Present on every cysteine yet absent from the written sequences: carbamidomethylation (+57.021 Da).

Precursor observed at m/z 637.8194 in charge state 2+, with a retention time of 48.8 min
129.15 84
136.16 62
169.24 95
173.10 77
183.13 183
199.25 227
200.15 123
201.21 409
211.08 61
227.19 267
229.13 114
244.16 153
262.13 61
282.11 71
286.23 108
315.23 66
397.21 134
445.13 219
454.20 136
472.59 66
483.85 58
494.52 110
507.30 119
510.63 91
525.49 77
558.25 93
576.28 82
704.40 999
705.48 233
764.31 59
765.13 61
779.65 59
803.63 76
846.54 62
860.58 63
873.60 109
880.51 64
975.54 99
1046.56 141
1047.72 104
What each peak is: y6 704.40; a2 201.21; y6 13C 705.48; y10 1046.56; b5-H2O 454.20; b4-H2O 397.21; b2 229.13; y10 13C 1047.72; y9 975.54; y1-H2O 129.15; y7 803.63; b3-H2O 282.11; y8 860.58; b2-H2O 211.08
Best candidate: EVADGVPMSEIK - highly likely
Modified residues: none
Elemental formula: C54H91N13O20S
Error: +1.4 ppm
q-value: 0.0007
Stretches of unproven order: E1-V2, P7-K12

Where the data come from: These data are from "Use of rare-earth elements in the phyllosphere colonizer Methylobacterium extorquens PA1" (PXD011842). Sample organism: Methylorubrum extorquens PA1. Sample details: strain: PA1; material: bacterial cells. The peptides result from digestion with trypsin. Peptides were fragmented with HCD and the spectra were recorded on Orbitrap Fusion. The fragment scans are low resolution (about ±0.5 m/z).